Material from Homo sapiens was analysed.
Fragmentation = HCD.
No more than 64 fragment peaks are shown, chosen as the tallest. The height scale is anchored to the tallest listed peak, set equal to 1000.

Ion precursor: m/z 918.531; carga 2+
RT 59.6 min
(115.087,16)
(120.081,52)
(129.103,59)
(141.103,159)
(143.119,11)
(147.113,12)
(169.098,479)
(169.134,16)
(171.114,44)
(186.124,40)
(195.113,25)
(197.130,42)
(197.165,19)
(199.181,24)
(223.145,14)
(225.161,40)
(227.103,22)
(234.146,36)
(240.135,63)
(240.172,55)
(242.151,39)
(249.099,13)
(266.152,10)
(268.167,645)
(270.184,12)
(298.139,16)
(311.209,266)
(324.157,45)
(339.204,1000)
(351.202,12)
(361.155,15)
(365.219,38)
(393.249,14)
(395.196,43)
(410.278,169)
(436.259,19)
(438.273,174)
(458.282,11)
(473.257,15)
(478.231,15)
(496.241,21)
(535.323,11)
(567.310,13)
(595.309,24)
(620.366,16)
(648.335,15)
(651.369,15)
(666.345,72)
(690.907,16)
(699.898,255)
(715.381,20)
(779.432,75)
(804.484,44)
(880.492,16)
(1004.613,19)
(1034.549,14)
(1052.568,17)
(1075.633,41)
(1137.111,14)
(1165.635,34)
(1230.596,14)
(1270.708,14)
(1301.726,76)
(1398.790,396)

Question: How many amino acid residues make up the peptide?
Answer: Residues: 19.

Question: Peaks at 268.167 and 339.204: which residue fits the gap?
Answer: A difference of 71.037 is observed; it matches alanine (A), residue mass 71.037.

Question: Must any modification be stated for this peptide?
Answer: No, none to report.

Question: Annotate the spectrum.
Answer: 147.113: y1 +K | 234.146: y2 +S | 620.366: y6 | 804.484: y8 +AI | 1075.633: y11 +ATV | 1301.726: y13 +PE | 651.369: y13++ | 1398.790: y14 +P | 699.898: y14++ | 169.098: b2 +PA | 268.167: b3 +V | 339.204: b4 +A | 438.273: b5 +V | 535.323: b6 +P | 129.103: y1-H2O | 141.103: a2 | 240.172: a3 | 311.209: a4 | 410.278: a5 | 143.119: int AV-CO | 169.134: int VP-CO | 171.114: int AV | 195.113: int PP | 197.130: int VP | 227.103: int PE | 242.151: int AVA | 270.184: int VAV | 298.139: int PEA | 324.157: int PPE | 365.219: int AVPP | 395.196: int PPEA | 496.241: int PPEAT | 595.309: int PPEATV

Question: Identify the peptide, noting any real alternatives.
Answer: PAVAVPPEATVAITTALSK
P(correct): 0.99
Other candidates: none

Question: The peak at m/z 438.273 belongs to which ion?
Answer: m/z 438.273: b5, the first 5 residues (PAVAV), charge 1+.